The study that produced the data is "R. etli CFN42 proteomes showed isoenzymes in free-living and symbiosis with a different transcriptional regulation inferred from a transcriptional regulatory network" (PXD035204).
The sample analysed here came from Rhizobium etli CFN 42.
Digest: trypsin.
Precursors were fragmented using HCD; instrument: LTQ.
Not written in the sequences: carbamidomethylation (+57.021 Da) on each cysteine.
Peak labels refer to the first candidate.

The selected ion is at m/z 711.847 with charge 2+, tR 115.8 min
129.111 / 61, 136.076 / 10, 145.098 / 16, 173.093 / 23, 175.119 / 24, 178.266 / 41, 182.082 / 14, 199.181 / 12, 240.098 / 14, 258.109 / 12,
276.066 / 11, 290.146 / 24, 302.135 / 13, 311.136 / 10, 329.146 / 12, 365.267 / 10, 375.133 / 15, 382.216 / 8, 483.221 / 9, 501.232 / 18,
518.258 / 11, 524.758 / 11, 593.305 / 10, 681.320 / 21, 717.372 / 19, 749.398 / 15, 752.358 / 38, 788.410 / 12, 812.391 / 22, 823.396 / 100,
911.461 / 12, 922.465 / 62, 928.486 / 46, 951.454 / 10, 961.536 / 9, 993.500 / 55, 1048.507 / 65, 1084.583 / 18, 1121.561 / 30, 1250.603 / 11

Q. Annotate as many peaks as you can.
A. Y immonium = 136.076 | a2 = 145.098 | b2 = 173.093 | y1 = 175.119 | internal-EQ-H2O = 240.098 | internal-EQ = 258.109 | y2 = 290.146 | b3 = 302.135 | internal-AEQ-H2O = 311.136 | internal-AEQ = 329.146 | b5-H2O = 483.221 | b5 = 501.232 | y4 = 518.258 | y5 = 681.320 | y6 = 752.358 | y7 = 823.396 | y8 = 922.465 | y9 = 993.500 | y10 = 1121.561 | y11 = 1250.603

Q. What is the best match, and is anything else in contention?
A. TAEQAVAAYLDDR
Conf.: almost certain, 99%

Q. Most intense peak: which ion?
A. The ion observed at m/z 823.396 is y7. It represents the last 7 residues (AAYLDDR), charge 1+.